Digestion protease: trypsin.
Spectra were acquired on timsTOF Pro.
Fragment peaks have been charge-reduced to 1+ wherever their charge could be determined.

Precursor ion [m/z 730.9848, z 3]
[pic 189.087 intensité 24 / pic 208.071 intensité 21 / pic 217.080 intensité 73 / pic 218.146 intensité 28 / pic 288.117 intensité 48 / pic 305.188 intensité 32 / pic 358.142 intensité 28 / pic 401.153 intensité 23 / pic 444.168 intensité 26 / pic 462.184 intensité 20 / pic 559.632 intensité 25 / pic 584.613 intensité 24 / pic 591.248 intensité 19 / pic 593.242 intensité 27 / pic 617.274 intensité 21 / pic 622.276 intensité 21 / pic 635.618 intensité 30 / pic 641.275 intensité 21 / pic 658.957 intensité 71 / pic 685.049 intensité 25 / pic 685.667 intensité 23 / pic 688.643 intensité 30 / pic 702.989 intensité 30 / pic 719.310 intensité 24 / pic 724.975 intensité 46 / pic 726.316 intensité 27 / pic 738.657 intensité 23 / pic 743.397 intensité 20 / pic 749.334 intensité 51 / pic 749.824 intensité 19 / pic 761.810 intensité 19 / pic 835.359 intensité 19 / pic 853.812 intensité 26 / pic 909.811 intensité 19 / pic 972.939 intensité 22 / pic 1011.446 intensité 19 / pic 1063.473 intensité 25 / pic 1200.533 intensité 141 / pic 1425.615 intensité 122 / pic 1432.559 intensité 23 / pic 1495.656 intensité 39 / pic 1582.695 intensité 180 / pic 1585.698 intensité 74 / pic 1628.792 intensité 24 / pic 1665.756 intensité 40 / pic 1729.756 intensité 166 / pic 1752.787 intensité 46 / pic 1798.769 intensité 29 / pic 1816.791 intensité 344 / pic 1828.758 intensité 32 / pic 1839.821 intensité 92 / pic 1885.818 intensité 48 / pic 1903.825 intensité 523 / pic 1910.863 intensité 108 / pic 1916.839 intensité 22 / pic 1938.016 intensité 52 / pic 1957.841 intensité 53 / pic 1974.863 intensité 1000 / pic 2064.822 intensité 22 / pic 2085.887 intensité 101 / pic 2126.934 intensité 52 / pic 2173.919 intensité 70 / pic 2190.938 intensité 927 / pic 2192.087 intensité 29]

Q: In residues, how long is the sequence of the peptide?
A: The peptide has 20 residues.

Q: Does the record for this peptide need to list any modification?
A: Yes, the peptide is modified: oxidation on M12.

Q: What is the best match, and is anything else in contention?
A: SEASSFSASHHM(ox)TYFEASAK (prob. 0.99)

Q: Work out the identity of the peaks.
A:
189.087: a2
217.080: b2
218.146: y2
288.117: b3
444.168: b5-H2O
462.184: b5
591.248: b6-H2O
658.957: y18^3
724.975: precursor-H2O^3
1063.473: y9
1200.533: y10
1495.656: y13
1582.695: y14
1665.756: y15-CH4SO
1729.756: y15
1752.787: y16-CH4SO
1798.769: y16-H2O
1816.791: y16
1839.821: y17-CH4SO
1885.818: y17-H2O
1903.825: y17
1910.863: y18-CH4SO
1957.841: y18-NH3
1974.863: y18
2085.887: y19-H2O
2190.938: precursor